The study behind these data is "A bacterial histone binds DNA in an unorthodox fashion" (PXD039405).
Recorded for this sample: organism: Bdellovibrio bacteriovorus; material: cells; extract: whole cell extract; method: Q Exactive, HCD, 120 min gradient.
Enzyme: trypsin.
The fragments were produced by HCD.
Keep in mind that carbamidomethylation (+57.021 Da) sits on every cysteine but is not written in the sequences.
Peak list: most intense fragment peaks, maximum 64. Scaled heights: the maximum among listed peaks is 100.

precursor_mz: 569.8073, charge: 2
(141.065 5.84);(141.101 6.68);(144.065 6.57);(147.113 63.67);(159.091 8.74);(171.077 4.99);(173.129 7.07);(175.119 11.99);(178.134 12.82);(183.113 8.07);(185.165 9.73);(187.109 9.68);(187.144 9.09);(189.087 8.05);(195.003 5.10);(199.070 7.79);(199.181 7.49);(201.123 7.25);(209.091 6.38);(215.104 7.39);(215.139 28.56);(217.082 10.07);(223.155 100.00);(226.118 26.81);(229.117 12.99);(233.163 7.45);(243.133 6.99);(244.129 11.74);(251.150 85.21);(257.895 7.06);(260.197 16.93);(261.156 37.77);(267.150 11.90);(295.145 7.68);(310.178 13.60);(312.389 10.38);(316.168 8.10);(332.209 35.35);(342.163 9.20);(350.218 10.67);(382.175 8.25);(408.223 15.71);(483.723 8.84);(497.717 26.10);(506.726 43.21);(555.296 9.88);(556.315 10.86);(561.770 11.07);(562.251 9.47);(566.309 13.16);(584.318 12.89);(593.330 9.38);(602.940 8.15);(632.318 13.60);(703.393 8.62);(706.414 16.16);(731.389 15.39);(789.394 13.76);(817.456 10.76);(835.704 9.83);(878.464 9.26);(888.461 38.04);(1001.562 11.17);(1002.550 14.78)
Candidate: HLVSFFFNK [0.99]
Modified residues: none; Precursor mass error: +2.6 ppm; Cleavages seen: 6 of 8; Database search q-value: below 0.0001; Order taken from the database: H1-L2, S4-F5
Matched peaks:
(141.065 5.84) (unassigned);(141.101 6.68) (unassigned);(144.065 6.57) (unassigned);(147.113 63.67) (y1+);(159.091 8.74) (unassigned);(171.077 4.99) (unassigned);(173.129 7.07) (unassigned);(175.119 11.99) (unassigned);(178.134 12.82) (unassigned);(183.113 8.07) (unassigned);(185.165 9.73) (unassigned);(187.109 9.68) (int VS);(187.144 9.09) (unassigned);(189.087 8.05) (unassigned);(195.003 5.10) (unassigned);(199.070 7.79) (unassigned);(199.181 7.49) (unassigned);(201.123 7.25) (unassigned);(209.091 6.38) (unassigned);(215.104 7.39) (unassigned);(215.139 28.56) (unassigned);(217.082 10.07) (unassigned);(223.155 100.00) (a2+);(226.118 26.81) (unassigned);(229.117 12.99) (unassigned);(233.163 7.45) (unassigned);(243.133 6.99) (unassigned);(244.129 11.74) (y2-NH3+);(251.150 85.21) (b2+);(257.895 7.06) (unassigned);(260.197 16.93) (unassigned);(261.156 37.77) (y2+);(267.150 11.90) (int FF-CO);(295.145 7.68) (int FF);(310.178 13.60) (unassigned);(312.389 10.38) (unassigned);(316.168 8.10) (unassigned);(332.209 35.35) (b3-H2O+);(342.163 9.20) (unassigned);(350.218 10.67) (b3+);(382.175 8.25) (int SFF);(408.223 15.71) (y3+);(483.723 8.84) (unassigned);(497.717 26.10) (unassigned);(506.726 43.21) (unassigned);(555.296 9.88) (y4+);(556.315 10.86) (unassigned);(561.770 11.07) (unassigned);(562.251 9.47) (unassigned);(566.309 13.16) (b5-H2O+);(584.318 12.89) (b5+);(593.330 9.38) (unassigned);(602.940 8.15) (unassigned);(632.318 13.60) (unassigned);(703.393 8.62) (a6+);(706.414 16.16) (unassigned);(731.389 15.39) (b6+);(789.394 13.76) (y6+);(817.456 10.76) (unassigned);(835.704 9.83) (unassigned);(878.464 9.26) (b7+);(888.461 38.04) (y7+);(1001.562 11.17) (unassigned);(1002.550 14.78) (unassigned)